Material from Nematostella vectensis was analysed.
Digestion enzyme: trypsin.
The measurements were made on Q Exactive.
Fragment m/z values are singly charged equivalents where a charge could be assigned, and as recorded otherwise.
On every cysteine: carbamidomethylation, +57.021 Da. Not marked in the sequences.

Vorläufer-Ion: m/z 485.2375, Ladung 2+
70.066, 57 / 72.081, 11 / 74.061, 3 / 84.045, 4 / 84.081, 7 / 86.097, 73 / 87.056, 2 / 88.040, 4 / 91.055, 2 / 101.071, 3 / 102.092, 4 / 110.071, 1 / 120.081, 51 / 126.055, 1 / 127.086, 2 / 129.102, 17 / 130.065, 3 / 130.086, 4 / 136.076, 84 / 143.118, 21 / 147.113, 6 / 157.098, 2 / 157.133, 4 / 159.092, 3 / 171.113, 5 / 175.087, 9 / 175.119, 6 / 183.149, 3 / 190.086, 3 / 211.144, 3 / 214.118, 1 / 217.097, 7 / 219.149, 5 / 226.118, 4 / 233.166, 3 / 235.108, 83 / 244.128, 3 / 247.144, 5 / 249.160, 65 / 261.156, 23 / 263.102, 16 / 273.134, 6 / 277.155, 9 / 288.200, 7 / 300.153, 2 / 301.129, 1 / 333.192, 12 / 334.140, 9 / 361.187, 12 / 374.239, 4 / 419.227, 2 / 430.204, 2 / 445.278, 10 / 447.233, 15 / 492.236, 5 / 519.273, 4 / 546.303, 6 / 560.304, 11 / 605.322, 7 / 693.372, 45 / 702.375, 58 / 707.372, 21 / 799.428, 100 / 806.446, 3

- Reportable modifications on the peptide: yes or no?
  None.

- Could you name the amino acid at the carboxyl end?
  The residue is lysine (K).

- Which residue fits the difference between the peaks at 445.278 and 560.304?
  The residue matching the gap of 115.026 is aspartate (D), residue mass 115.027.

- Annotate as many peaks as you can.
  {"Imm-K-NH3": 84.081, "Imm-L/I": 86.097, "Imm-N": 87.056, "a1+": 88.040, "Imm-F": 120.081, "y1-H2O+": 129.102, "y1-NH3+": 130.086, "y1+": 147.113, "a2+": 235.108, "y2-NH3+": 244.128, "y2+": 261.156, "b2+": 263.102, "int(DAI)": 300.153, "int(FDA)": 334.140, "y3+": 374.239, "y4+": 445.278, "y5+": 560.304, "y6+": 707.372}

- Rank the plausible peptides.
  DFFDAINK - 99%

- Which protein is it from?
  Uncharacterized protein (NEMVEDRAFT_v1g246312, A7SN52), residues 183 to 190.

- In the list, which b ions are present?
  b2.

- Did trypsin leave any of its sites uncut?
  Missed cleavages: none.

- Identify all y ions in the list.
  y1, y2, y3, y4, y5 and y6.